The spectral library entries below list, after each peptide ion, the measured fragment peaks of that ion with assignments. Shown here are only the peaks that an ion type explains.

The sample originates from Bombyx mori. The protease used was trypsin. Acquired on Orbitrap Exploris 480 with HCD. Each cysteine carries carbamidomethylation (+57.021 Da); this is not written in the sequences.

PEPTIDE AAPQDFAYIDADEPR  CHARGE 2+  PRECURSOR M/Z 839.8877
    175.120:34 "y1"
    255.146:13 "y2-17"
    272.172:81 "y2"
    341.147:98 "PQD internal"
    401.216:35 "y3"
    466.193:13 "b5-17"
    488.216:27 "PQDF internal"
    559.253:23 "PQDFA internal"
    587.280:49 "y5"
    702.308:48 "y6"
    722.321:13 "PQDFAY internal"
    760.343:16 "y13-17^2"
    768.854:38 "y13^2"
    815.392:60 "y7"
    978.456:99 "y8"
    1049.493:86 "y9"
    1196.562:59 "y10"
    1311.589:100 "y11"
    1422.629:15 "y12-17"
    1439.647:21 "y12"
    1536.702:9 "y13"
ID confidence: firm

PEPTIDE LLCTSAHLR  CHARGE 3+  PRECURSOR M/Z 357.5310
    112.087:8 "immonium R-17"
    133.043:18 "immonium C(cam)"
    158.093:10 "y1-17"
    175.119:100 "y1"
    199.181:27 "a2"
    270.193:42 "y2-18"
    271.175:26 "y2-17"
    288.204:32 "y2"
    292.167:15 "y5^2"
    342.693:7 "y6^2"
    414.199:11 "y7-17^2"
    425.264:13 "y3"
    496.302:14 "y4"
    566.312:22 "y5-17"
    583.333:46 "y5"
    684.381:42 "y6"
    844.410:9 "y7"
ID confidence: firm